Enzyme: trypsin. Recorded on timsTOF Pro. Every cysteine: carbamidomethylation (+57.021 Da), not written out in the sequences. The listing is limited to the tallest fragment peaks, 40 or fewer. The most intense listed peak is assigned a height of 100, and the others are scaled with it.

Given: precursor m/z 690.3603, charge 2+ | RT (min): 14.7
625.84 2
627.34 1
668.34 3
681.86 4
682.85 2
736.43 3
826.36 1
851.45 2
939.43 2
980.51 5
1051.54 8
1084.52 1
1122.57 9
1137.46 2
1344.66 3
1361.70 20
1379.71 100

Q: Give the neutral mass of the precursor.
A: By the relation M = (m/z − 1.00728) × 2, M is 1378.706 Da.

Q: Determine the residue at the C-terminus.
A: That is lysine (K).

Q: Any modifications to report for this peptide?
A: Nope.

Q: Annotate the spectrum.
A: 1379.71 -> prec; 1122.57 -> y10; 1051.54 -> y9; 980.51 -> y8; 736.43 -> y6; 625.84 -> y11^2+; 851.45 -> y7; 826.36 -> b8-H2O

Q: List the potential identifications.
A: EKAAEDAELIYK, probability 0.99